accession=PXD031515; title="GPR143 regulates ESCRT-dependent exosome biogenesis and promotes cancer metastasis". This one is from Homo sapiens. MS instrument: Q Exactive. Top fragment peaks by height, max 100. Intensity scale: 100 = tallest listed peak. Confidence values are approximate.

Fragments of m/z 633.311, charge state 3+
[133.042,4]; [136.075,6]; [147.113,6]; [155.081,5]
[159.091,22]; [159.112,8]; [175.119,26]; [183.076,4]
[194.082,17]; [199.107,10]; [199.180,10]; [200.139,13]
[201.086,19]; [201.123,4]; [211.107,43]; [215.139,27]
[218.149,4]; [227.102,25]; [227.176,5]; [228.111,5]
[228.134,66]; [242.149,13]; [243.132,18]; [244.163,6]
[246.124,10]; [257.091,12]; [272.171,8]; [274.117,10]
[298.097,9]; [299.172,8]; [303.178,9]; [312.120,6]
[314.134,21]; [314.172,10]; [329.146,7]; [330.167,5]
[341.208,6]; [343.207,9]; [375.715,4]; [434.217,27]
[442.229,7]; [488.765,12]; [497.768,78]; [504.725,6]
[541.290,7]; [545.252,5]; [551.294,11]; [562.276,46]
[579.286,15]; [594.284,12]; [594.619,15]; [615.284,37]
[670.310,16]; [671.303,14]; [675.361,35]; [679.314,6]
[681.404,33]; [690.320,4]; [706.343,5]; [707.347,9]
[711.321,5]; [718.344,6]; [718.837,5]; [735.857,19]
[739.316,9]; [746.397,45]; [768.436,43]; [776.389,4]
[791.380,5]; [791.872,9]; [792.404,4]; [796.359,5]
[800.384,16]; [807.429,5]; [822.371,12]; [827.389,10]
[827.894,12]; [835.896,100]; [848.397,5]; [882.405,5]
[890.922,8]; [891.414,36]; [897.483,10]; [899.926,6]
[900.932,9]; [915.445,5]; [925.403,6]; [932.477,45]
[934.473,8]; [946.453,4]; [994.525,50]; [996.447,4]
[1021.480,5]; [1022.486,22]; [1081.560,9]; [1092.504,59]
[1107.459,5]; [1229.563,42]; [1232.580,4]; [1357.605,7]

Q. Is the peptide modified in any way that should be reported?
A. Yes. To be listed: carbamidomethylation on C8.

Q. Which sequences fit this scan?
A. VQAELQHC(+57.02)WALQMQR (prob. 99%)

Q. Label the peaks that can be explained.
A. imm(C(cam)) = 133.042 | imm(W) = 159.091 | y1 = 175.119 | internal AE-H2O = 183.076 | a2 = 200.139 | internal AE = 201.086 | b2-NH3 = 211.107 | internal EL-CO = 215.139 | b2 = 228.134 | internal LQ = 242.149 | internal EL = 243.132 | internal HC(+57.02) = 298.097 | b3 = 299.172 | y2 = 303.178 | internal AEL = 314.172 | internal QAE = 329.146 | y3 = 434.217 | internal QAEL = 442.229 | y4-NH3 = 545.252 | y4 = 562.276 | y9²⁺ = 615.284 | y5 = 675.361 | y10²⁺ = 679.314 | y11²⁺ = 735.857 | y6 = 746.397 | y12-H2O²⁺ = 791.380 | y12-NH3²⁺ = 791.872 | y12²⁺ = 800.384 | y13-NH3²⁺ = 827.389 | y13-NH3²⁺ 13C = 827.894 | y13²⁺ = 835.896 | y14-H2O²⁺ = 890.922 | y14-NH3²⁺ = 891.414 | y14²⁺ = 899.926 | y7-NH3 = 915.445 | y7 = 932.477 | y8 = 1092.504 | y9 = 1229.563

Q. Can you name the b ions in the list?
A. b2 and b3.

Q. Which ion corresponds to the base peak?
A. Assignment for m/z 835.896: y13²⁺, i.e. the last 13 residues (AELQHCWALQMQR), charge 2+.

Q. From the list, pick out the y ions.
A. y1, y2, y3, y4, y5, y6, y7, y8, y9, y10, y11, y12, y13 and y14.

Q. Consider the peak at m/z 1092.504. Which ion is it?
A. m/z 1092.504 is identified as y8, representing the last 8 residues (CWALQMQR), charge 1+.